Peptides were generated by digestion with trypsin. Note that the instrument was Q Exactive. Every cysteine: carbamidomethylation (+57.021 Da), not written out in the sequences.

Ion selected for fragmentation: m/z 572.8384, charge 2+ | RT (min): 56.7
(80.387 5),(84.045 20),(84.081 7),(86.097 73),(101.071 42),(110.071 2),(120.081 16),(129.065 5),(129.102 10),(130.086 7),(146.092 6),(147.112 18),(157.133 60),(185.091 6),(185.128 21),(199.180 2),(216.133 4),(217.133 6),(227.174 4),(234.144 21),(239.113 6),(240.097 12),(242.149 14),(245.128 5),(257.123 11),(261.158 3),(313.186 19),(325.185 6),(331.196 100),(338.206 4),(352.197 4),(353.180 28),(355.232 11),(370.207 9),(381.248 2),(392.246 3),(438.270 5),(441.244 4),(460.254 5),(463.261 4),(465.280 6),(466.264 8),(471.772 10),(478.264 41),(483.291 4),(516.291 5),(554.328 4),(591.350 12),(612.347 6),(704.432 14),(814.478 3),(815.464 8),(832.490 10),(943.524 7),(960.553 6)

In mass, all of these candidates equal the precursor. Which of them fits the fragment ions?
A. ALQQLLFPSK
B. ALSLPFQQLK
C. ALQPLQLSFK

Result: A, ALQQLLFPSK.

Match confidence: near certain, 99%
Interpreted peaks:
84.045 imm(Q-NH3)
84.081 imm(K-NH3)
86.097 imm(L/I)
101.071 imm(Q)
120.081 imm(F)
129.102 y1-H2O
130.086 y1-NH3
147.112 y1
157.133 a2
185.091 PS internal
185.128 b2
199.180 LL-CO internal
216.133 y2-H2O
217.133 FP-CO internal
227.174 LL internal
234.144 y2
242.149 LQ internal
245.128 FP internal
257.123 QQ internal
261.158 LF internal
313.186 b3
331.196 y3
355.232 QLL internal
370.207 LQQ internal
441.244 b4
460.254 y4-H2O
471.772 y8-H2O++
478.264 y4
483.291 LQQL internal
554.328 b5
591.350 y5
704.432 y6
814.478 b7
815.464 y7-NH3
832.490 y7
943.524 y8-NH3
960.553 y8